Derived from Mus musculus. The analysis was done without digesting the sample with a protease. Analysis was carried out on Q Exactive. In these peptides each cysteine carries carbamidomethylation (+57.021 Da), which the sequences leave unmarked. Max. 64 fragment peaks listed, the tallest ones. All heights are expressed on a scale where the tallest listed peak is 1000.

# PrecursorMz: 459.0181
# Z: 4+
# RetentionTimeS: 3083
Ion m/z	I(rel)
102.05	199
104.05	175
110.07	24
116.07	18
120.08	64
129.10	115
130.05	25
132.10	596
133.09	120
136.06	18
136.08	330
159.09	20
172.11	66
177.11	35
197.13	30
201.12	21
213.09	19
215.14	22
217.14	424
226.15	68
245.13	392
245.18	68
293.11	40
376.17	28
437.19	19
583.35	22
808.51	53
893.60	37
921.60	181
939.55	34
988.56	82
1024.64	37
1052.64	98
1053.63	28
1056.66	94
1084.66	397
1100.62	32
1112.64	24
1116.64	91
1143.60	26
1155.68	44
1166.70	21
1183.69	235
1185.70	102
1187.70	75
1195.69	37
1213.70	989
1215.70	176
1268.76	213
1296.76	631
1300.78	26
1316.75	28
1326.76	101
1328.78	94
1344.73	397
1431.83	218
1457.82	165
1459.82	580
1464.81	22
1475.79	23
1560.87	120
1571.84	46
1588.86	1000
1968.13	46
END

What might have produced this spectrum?
MLMPKKNRIAIYELL 99%

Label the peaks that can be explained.
102.05 -> imm E, 104.05 -> imm M, 132.10 -> y1, 136.08 -> imm Y, 217.14 -> a2, 226.15 -> int PK, 245.13 -> b2, 245.18 -> y2, 293.11 -> int YE, 376.17 -> b3, 1112.64 -> b9, 1155.68 -> a10, 1183.69 -> b10, 1215.70 -> y10-17, 1268.76 -> a11, 1296.76 -> b11, 1431.83 -> a12, 1459.82 -> b12, 1560.87 -> a13, 1571.84 -> b13-17, 1588.86 -> b13

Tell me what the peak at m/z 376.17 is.
m/z 376.17 is b3: the first 3 residues (MLM), charge 1+.

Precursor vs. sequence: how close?
The calculated m/z is 459.0177, so the error is +0.9 ppm.

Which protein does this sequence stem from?
Small ribosomal subunit protein eS10 (Rps10, P63325), residues 1 to 15; number of other genes with the same peptide: 1.

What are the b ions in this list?
b2, b3, b9, b10, b11, b12 and b13.